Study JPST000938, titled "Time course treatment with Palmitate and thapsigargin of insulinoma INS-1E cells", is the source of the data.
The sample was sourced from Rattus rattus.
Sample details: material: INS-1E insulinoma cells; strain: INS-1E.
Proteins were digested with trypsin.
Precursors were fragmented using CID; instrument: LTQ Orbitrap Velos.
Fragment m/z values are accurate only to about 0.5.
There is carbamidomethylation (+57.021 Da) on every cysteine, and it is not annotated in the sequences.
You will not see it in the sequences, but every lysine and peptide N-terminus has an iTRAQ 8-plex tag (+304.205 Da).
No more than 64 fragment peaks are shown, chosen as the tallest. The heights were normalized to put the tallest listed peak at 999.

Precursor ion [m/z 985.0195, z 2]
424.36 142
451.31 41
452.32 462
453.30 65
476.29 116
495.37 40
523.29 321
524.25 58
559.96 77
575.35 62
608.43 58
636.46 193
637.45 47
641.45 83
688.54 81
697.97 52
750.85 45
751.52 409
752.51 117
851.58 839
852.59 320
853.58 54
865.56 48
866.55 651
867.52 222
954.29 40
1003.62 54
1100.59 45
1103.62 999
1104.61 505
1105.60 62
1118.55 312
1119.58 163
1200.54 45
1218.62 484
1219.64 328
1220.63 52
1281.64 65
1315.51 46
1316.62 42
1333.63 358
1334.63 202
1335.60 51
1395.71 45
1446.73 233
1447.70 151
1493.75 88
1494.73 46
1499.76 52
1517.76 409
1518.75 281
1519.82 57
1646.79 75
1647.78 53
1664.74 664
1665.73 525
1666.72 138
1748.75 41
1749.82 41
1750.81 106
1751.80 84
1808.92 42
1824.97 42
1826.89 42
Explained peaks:
  1103.62 y9
  851.58 y7
  866.55 b5
  1104.61 y9 iso1
  1218.62 y10
  452.32 b1
  1517.76 y13
  751.52 b4
  1333.63 y11
  1219.64 y10 iso1
  523.29 b2
  852.59 y7 iso1
  1118.55 b7
  1518.75 y13 iso1
  1446.73 y12
  867.52 b5 iso1
  1334.63 y11 iso1
  636.46 b3
  1119.58 b7 iso1
  1447.70 y12 iso1
  424.36 a1
  752.51 b4 iso1
  476.29 y4
  1493.75 b10
  641.45 b8^2+
  688.54 y6
  453.30 b1 iso1
  1281.64 b8
  575.35 y5
  524.25 b2 iso1
  608.43 a3
  1003.62 b6
  1499.76 y13-18
  697.97 b9^2+
  637.45 b3 iso1
  1494.73 b10 iso1
  1100.59 b7-18
  1200.54 y10-18
  495.37 a2
What it could be:
1) FAIDDHDYLVSLTR (confidence 0.99)
Formula: C82[13C]7H137N22[15N]O27
Theoretical neutral mass: 1968.0259 Da
Share of listed intensity explained: 78%
Protein match: Phosphatidylinositol 5-phosphate 4-kinase type-2 gamma (Pip4k2c, O88370)
Position in protein: 115-128
Observed mass: 1968.024 Da
Stretches of unproven order: S11-R14